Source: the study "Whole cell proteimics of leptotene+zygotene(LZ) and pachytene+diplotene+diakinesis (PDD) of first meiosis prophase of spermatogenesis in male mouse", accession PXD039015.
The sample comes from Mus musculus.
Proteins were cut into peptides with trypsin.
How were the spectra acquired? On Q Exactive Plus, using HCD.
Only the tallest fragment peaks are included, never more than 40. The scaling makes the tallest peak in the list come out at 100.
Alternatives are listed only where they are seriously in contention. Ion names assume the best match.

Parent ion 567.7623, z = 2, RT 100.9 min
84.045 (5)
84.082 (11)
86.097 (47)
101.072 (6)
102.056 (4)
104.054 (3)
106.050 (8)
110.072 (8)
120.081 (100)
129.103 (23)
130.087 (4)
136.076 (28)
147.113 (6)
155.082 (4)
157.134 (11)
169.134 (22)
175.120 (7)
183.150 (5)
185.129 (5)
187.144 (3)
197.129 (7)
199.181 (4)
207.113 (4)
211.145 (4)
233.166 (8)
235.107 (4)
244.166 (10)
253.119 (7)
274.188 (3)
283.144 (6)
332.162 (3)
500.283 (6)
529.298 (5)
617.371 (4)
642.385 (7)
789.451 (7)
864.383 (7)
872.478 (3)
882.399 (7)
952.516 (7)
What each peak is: 106.050 [y1+ +S] | 253.119 [y2+ +F] | 882.399 [b8+] | 235.107 [y2-H2O+] | 864.383 [b8-H2O+] | 332.162 [int. PFS] | 84.082 [K-NH3 immonium] | 120.081 [F immonium] | 136.076 [Y immonium]
Sequence: DGYKPFSSFS [60%]
Measured neutral mass: 1133.510 Da